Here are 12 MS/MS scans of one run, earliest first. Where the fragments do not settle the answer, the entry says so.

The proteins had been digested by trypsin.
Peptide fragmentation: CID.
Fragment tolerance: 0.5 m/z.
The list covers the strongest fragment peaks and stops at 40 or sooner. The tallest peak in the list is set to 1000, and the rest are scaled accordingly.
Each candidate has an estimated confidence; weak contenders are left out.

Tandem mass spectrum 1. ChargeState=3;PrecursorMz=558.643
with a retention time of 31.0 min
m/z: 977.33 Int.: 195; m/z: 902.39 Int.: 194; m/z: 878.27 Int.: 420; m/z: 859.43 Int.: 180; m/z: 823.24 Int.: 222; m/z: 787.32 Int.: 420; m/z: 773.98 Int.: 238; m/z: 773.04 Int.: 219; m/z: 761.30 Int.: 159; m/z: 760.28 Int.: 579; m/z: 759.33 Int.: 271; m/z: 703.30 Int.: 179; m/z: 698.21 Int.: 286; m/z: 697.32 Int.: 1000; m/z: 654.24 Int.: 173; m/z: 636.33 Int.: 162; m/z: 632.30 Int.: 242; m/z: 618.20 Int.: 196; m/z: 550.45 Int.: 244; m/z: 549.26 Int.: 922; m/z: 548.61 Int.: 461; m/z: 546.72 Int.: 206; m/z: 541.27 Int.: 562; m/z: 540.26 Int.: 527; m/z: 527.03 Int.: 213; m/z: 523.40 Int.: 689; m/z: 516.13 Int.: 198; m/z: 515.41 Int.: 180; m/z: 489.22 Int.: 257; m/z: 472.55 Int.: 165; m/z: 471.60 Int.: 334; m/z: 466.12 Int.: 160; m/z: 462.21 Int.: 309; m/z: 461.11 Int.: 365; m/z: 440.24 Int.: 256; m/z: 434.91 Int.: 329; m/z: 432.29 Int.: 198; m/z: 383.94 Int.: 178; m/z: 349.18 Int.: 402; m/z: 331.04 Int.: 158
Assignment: KPEPPEAEVPEVPKK, 90%
Elemental formula: C76H124N18O24
Bond coverage: 4 of 14
Fragment annotation: y6 697.32 | y6^2 349.18 | y14^3 516.13 | b5 549.26 | b8 878.27 | b9 977.33 | b9^2 489.22 | b5+i 550.45 | y6+i 698.21

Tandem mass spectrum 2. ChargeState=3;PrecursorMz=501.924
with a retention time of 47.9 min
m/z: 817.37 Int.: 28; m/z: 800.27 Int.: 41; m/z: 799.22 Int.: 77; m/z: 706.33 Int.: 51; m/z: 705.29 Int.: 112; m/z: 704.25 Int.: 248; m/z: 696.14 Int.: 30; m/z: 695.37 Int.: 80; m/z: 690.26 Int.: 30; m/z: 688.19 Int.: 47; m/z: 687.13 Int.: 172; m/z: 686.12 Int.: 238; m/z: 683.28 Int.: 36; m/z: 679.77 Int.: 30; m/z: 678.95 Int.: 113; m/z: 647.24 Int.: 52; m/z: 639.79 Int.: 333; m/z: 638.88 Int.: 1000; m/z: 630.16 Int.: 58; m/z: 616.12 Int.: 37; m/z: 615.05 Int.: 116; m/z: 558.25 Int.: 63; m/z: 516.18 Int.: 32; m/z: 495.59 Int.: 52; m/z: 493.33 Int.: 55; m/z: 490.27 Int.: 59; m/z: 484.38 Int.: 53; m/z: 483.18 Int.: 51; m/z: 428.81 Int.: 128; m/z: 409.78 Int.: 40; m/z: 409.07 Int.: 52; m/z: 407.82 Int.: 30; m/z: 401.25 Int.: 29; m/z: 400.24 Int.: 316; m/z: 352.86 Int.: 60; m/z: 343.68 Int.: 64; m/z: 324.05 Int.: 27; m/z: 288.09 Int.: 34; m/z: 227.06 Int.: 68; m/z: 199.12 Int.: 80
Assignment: IEDEQALGMQLQK at M+1, 90%
Elemental formula: C63H107N17O23S
Bond coverage: 8 of 12
Fragment annotation: y4 516.18 | y5 647.24 | y5^2 324.05 | y6 704.25 | y7 817.37 | y7^2 409.07 | y12^2 695.37 | b5 615.05 | b6 686.12 | b7 799.22 | b7^2 400.24 | b8^2 428.81 | b10^2 558.25 | b12^2 678.95 | y5-NH3 630.16 | b5+i 616.12 | y6+i 705.29

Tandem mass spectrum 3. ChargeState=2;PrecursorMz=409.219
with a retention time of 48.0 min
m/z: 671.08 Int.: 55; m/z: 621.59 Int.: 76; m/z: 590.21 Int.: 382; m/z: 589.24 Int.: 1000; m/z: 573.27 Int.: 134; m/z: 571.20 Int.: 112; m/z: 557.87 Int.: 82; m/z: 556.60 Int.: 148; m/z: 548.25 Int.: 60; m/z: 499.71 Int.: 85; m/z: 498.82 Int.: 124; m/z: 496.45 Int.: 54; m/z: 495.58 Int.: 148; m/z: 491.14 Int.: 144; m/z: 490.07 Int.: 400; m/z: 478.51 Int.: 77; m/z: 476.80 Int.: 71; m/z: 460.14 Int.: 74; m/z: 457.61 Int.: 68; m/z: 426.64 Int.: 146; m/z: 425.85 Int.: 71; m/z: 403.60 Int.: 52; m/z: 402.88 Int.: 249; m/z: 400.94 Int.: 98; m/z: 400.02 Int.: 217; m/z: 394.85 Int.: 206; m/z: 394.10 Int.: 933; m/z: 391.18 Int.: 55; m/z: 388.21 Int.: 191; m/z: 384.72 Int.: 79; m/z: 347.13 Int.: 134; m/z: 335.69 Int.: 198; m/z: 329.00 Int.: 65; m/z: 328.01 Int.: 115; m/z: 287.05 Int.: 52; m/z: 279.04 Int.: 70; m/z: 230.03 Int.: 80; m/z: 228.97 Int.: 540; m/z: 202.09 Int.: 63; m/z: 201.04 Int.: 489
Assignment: DLVDDLK, 30%
Fragment annotation: y4 490.07 | y5 589.24 | b2 228.97 | b3 328.01 | b6 671.08 | y5-H2O 571.20 | a2 201.04 | precursor-H2O^2 400.02 | y4+i 491.14 | y5+i 590.21

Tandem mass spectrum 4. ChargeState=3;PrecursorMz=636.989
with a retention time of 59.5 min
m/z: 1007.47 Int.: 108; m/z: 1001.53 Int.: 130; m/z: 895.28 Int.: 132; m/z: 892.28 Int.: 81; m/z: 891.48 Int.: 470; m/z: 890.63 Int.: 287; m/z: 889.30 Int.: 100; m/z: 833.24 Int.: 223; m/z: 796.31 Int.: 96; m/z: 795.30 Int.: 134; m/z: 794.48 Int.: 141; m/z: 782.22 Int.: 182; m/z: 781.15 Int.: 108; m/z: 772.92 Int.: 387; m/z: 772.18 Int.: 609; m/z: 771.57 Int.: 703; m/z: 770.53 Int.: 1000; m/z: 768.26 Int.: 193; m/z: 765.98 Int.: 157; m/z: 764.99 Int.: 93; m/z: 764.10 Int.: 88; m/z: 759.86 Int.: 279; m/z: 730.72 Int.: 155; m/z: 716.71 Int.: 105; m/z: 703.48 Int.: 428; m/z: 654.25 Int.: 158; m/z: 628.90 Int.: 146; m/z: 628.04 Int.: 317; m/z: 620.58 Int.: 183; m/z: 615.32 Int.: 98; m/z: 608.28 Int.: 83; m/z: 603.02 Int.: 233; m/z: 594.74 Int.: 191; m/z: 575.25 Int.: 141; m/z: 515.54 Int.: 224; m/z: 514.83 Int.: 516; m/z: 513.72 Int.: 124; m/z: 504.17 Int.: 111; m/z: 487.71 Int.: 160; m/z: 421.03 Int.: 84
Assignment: not identified

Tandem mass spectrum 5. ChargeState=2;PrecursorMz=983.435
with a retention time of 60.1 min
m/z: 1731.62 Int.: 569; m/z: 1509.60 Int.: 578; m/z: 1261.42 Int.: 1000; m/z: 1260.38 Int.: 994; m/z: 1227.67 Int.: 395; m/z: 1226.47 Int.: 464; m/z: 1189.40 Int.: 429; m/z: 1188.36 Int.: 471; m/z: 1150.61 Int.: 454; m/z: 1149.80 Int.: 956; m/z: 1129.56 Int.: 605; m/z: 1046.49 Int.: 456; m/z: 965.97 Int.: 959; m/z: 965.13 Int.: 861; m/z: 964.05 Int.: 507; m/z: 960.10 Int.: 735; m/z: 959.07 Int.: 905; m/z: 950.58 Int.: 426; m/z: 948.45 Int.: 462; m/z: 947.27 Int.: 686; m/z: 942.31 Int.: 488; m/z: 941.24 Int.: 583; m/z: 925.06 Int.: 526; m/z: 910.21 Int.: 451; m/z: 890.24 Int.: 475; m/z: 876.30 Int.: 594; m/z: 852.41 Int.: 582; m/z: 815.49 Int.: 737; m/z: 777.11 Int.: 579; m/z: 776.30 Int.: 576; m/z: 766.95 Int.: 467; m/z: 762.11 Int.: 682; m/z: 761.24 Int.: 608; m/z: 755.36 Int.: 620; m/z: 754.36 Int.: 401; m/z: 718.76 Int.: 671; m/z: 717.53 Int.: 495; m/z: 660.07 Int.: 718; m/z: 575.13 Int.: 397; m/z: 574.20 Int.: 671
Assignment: SM(+15.99)SYYETVLDTPEMQR, 90%
Elemental formula: C83H128N20O31S2
Bond coverage: 4 of 15
Fragment annotation: y6 761.24 | y7 876.30 | y10 1189.40 | y14 1731.62 | b6 777.11 | y5 or y11^2 660.07

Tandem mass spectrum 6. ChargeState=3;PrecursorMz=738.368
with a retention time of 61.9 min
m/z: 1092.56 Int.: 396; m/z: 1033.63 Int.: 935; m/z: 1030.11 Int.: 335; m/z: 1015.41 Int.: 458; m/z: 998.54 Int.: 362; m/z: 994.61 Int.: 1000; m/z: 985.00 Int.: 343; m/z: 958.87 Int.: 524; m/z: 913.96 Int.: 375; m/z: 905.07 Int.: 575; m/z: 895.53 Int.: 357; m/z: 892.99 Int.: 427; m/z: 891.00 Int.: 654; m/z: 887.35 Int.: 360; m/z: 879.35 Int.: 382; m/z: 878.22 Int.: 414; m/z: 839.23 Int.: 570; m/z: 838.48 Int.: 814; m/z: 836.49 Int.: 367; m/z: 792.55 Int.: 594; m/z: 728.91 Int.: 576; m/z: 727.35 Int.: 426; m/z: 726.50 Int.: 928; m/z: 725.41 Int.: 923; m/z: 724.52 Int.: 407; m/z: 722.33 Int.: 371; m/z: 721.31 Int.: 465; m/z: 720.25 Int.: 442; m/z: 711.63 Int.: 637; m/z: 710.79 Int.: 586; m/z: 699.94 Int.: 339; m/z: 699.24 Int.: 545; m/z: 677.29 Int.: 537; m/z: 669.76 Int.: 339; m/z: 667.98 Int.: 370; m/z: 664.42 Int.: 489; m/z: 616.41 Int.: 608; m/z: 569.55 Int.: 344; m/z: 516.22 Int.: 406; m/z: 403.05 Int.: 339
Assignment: no confident match

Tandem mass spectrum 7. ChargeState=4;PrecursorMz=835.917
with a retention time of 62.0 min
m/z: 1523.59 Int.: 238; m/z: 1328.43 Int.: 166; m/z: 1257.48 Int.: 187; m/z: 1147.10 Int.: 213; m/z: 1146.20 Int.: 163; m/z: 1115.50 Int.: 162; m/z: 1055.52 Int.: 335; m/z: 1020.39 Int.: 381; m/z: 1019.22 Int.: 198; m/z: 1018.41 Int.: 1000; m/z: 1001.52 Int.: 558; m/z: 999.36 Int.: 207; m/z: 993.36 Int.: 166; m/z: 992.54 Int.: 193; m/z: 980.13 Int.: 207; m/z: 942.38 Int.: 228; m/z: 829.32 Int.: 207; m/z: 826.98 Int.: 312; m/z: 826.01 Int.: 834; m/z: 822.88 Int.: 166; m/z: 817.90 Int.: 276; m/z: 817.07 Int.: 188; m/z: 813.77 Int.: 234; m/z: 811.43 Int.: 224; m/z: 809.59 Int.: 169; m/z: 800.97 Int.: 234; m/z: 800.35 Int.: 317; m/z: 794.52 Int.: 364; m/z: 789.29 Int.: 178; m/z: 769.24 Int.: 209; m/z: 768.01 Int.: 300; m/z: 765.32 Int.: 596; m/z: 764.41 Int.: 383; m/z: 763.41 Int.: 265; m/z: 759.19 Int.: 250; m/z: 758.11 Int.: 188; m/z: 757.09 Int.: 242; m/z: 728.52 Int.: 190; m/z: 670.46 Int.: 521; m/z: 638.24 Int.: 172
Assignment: C(+57.02)QGGNNAGHTVVVDGKEYDFHLLPSGIINTK, 90%
Elemental formula: C145H226N42O47S
Bond coverage: 8 of 30
Fragment annotation: y8 829.32 | y9 942.38 | y10 1055.52 | y12^2 670.46 | y14^2 809.59 | y28^3 999.36 | y29^3 1018.41 | b8 759.19 | b19^2 1001.52 | b22^3 800.35 | y8-H2O 811.43 | b19-H2O^2 992.54 | b16-NH3^2 or b16-H2O^2 789.29 | y27^3 or b10-NH3 980.13

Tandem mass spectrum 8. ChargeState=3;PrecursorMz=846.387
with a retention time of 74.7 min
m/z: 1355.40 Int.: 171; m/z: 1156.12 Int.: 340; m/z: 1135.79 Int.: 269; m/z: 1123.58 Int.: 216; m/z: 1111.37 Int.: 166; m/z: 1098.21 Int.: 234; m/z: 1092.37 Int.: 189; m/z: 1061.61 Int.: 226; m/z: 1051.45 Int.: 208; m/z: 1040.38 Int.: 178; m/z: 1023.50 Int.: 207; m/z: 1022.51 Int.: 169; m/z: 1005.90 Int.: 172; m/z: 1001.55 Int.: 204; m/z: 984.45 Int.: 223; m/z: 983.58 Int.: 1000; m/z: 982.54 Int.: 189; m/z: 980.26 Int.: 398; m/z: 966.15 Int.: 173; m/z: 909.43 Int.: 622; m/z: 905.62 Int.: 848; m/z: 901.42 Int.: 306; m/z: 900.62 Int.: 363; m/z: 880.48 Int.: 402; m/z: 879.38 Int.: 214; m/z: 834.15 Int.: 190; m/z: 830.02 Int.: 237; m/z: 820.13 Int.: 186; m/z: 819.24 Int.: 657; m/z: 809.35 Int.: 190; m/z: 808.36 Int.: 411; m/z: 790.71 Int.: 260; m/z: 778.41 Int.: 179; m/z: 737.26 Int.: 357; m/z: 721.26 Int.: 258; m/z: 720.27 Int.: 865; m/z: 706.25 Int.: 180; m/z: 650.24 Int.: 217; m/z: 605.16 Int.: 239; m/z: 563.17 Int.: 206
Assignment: unknown

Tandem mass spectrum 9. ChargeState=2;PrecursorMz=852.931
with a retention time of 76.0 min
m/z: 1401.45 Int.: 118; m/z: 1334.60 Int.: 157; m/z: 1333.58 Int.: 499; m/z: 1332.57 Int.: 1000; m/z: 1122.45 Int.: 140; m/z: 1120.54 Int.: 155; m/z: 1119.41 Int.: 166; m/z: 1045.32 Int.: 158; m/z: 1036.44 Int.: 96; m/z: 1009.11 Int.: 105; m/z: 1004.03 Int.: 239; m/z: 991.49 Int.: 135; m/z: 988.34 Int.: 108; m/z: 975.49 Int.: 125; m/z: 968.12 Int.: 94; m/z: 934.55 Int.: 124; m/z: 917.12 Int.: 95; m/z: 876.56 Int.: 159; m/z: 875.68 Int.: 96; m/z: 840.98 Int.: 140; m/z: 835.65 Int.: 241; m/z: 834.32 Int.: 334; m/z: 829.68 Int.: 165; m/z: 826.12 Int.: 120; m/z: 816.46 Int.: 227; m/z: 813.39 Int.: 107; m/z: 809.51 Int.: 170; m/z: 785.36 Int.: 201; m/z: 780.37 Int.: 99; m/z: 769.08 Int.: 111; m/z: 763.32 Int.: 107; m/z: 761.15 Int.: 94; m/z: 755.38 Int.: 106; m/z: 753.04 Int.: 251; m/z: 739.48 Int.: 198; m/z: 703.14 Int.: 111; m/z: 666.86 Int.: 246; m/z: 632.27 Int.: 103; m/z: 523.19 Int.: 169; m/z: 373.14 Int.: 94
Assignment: SPGMPLFDVEEGVLSK, 90%
Elemental formula: C76H121N17O25S
Bond coverage: 5 of 15
Fragment annotation: y6 632.27 | y9 975.49 | y10 1122.45 | y12 1332.57 | y12^2 666.86 | y15^2 809.51 | b4 373.14 | y7 or y14^2 761.15 | y12+i 1333.58

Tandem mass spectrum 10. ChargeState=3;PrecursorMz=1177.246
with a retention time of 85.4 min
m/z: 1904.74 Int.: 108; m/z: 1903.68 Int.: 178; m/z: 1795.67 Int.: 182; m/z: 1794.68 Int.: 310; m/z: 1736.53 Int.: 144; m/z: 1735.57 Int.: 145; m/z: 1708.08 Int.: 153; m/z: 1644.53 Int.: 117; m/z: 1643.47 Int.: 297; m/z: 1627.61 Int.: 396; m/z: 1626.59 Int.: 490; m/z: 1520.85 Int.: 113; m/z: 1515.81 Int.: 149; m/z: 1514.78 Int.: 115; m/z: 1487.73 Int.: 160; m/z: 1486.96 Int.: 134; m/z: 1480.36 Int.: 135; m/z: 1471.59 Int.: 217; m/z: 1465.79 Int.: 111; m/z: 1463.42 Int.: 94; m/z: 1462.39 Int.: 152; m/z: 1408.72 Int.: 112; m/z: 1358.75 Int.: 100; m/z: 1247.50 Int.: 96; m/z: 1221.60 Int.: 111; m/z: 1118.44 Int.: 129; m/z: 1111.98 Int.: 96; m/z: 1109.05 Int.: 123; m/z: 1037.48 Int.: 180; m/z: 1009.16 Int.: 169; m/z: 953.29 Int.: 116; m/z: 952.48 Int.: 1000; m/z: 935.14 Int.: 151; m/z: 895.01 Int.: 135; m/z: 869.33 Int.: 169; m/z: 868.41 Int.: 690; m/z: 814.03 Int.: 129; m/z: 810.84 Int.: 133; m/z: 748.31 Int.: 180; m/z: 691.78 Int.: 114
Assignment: HLDTEVNEVYISLLPAPPDPEEEEEIARVEP, 90%
Elemental formula: C156H241N37O56
Bond coverage: 8 of 30
Fragment annotation: y15 1735.57 | y15^2 868.41 | y17 1903.68 | y17^2 952.48 | y20^2 1109.05 | y22^2 1247.50 | b14 1626.59 | b14^2 814.03 | b16 1794.68 | b26^2 1480.36 | b27^2 1515.81 | b29^2 1643.47 | b30^2 1708.08 | b26-NH3^2 or b26-H2O^2 1471.59 | b14+i 1627.61 | y15+i 1736.53 | b16+i 1795.67 | y17+i 1904.74

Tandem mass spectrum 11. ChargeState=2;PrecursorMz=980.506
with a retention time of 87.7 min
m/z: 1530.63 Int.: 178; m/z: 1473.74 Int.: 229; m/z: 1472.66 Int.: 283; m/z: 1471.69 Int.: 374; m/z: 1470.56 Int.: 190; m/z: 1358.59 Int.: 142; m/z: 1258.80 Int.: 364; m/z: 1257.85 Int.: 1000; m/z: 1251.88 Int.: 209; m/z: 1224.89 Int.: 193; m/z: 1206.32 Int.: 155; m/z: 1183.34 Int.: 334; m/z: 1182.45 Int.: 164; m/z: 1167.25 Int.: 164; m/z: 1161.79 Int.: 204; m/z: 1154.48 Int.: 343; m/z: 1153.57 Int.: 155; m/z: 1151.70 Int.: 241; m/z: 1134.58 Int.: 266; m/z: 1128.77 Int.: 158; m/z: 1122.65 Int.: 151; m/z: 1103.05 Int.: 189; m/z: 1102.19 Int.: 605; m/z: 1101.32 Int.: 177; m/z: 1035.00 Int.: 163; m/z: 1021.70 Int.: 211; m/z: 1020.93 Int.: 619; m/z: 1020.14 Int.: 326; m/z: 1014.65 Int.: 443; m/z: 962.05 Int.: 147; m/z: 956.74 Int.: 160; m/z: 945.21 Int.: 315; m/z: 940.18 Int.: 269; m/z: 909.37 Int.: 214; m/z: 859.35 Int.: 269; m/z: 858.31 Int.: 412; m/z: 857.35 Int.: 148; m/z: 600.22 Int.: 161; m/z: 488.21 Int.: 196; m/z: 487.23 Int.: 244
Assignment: not identified

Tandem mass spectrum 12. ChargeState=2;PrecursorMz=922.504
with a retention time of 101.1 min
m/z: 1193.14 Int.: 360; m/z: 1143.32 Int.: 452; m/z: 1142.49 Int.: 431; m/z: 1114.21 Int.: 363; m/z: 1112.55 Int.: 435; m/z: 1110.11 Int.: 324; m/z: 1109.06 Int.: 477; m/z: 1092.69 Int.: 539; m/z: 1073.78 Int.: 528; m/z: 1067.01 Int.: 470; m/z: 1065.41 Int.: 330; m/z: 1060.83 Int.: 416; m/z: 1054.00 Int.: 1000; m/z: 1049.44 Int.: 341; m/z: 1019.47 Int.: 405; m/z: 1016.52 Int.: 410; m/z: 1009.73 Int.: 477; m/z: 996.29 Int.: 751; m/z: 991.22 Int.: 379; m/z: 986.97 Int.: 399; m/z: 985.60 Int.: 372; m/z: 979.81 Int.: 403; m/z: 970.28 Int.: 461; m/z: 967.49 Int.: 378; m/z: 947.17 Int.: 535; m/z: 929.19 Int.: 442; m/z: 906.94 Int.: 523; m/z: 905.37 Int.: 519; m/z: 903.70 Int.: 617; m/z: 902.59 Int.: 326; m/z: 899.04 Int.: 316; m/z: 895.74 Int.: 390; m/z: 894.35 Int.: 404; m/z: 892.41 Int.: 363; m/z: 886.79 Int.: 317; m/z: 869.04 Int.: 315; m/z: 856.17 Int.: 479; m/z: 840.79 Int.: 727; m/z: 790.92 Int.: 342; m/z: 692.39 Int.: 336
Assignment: TSTFALTIAVGALFFER, 55% / PYSHALVAGIDRYPRK at M+1, 15%
The fragments do not clearly separate these candidates.
Fragment annotation for the leading candidate: y9 1009.73